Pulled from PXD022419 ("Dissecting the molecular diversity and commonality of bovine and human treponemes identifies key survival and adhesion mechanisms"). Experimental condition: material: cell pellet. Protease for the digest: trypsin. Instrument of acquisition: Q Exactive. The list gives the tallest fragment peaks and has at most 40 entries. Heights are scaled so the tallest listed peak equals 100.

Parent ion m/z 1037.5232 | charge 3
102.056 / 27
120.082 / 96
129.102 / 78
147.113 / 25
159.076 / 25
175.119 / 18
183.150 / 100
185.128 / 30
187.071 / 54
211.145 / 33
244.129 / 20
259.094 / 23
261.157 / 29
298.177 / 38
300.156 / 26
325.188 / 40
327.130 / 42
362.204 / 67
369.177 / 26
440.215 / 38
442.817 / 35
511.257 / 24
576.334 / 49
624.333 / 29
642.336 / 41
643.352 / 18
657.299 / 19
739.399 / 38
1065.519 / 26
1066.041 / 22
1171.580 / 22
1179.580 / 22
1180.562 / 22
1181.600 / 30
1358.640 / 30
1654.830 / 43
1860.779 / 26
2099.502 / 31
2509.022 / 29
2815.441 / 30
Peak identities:
mz,ion
147.11,y1 +K
261.16,y2 +N
362.20,y3 +T
576.33,y5 +TL
739.40,y6 +Y
1654.83,y15
187.07,b2 +AD
300.16,b3 +L
642.34,b7
129.10,y1-H2O
244.13,y2-NH3
369.18,b4-H2O
440.22,b5-H2O
624.33,b7-H2O
159.08,a2
183.15,int(PL-CO)
185.13,int(AL)
211.15,int(PL)
259.09,int(EE)
298.18,int(PLS)
102.06,immonium E
120.08,immonium F
Peptide matches: {"ADLSALALVADEESAPLSGEGDFLYTLTNK": "90%"}
Modifications: none; Formula: C137H216N32O50; Calculated mass: 3109.5343 Da; Precursor mass error: +4.3 ppm; Matched intensity: 66%; Neutral mass: 3109.548 Da; Stretches of unproven order: A1-D2, S4-A7, L8-A15, P16-L24, T26-L27